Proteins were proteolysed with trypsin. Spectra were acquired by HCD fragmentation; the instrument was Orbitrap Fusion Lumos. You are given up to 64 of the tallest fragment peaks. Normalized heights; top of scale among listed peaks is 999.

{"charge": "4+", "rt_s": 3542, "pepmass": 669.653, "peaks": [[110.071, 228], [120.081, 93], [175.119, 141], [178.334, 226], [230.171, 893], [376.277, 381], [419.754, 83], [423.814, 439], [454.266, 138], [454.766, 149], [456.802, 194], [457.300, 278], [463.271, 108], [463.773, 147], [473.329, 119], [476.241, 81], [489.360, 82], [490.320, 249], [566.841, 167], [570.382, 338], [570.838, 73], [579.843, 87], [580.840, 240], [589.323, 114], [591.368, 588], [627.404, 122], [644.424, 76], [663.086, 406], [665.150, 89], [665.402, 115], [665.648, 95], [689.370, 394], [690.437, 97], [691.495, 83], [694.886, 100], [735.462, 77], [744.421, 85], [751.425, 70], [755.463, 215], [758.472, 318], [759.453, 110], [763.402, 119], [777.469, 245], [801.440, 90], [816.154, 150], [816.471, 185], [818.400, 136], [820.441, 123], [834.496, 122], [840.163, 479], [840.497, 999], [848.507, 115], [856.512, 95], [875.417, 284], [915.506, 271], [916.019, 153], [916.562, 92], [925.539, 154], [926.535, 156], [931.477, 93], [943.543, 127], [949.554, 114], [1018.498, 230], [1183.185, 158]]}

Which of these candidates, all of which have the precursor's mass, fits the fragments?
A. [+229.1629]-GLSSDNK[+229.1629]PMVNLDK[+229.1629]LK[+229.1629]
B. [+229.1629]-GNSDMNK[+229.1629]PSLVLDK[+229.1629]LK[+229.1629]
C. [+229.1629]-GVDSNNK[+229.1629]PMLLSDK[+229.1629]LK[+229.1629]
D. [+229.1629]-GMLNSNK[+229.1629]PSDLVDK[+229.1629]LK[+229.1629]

A

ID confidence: very strong, 99%
Ions assigned:
m/z 230.171: whole tag
m/z 376.277: y1
m/z 423.814: y3²⁺
m/z 489.360: y2
m/z 580.840: b7²⁺
m/z 644.424: y7²⁺
m/z 663.086: y11³⁺
m/z 665.150: p-H2O⁴⁺
m/z 665.402: p-NH3⁴⁺
m/z 665.648: p-NH3⁴⁺+i
m/z 689.370: b5
m/z 694.886: b9²⁺
m/z 744.421: b10²⁺
m/z 758.472: y9²⁺
m/z 759.453: y14³⁺
m/z 801.440: b11²⁺
m/z 915.506: b13²⁺